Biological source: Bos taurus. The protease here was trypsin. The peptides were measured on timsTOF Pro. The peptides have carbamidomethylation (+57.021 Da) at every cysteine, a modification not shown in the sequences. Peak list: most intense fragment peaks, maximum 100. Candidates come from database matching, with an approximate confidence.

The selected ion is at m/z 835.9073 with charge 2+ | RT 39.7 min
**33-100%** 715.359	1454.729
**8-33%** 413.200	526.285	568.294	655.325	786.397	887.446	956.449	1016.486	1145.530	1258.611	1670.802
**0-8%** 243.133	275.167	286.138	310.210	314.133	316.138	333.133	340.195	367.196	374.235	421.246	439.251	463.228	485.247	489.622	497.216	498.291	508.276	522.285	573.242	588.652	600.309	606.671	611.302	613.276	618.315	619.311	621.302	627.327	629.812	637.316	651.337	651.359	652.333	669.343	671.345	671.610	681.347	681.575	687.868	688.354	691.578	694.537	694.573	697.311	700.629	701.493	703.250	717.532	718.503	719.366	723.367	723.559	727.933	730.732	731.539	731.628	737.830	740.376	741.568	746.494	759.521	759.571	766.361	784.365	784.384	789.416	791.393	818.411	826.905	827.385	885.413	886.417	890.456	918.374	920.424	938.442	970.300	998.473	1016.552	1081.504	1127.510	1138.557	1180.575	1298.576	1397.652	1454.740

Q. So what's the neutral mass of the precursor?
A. Subtract 1.00728 from the m/z and multiply the result by 2: 1669.800 Da.

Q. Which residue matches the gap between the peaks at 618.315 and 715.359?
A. Here the gap is 97.044, a match for proline (P) with its residue mass of 97.053.

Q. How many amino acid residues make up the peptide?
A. Its length is 15 residues.

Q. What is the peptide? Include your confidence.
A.
#1 SEPVLEETAPEDVQK (almost certain, 99%)

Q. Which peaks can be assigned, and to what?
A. 275.167 = y2, 374.235 = y3, 618.315 = y5, 715.359 = y6, 786.397 = y7, 887.446 = y8, 1016.486 = y9, 1145.530 = y10, 1258.611 = y11, 629.812 = y11++, 1454.740 = y13, 314.133 = b3, 413.200 = b4, 526.285 = b5, 655.325 = b6, 784.365 = b7, 885.413 = b8, 956.449 = b9, 600.309 = y5-H2O, 998.473 = y9-H2O, 1127.510 = y10-H2O, 621.302 = y11-NH3++, 719.366 = y13-NH3++, 508.276 = b5-H2O, 637.316 = b6-H2O, 766.361 = b7-H2O, 938.442 = b9-H2O, 286.138 = a3, 498.291 = a5, 826.905 = precursor-H2O++, 827.385 = precursor-NH3++, 1670.802 = precursor, 243.133 = internal-LE, 310.210 = internal-PVL, 439.251 = internal-EPVL, 568.294 = internal-PVLEE, 669.343 = internal-PVLEET, 886.417 = b8 13C

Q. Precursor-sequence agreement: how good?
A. Expected m/z 835.9096; deviation -2.8 ppm.

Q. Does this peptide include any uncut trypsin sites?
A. No site was missed.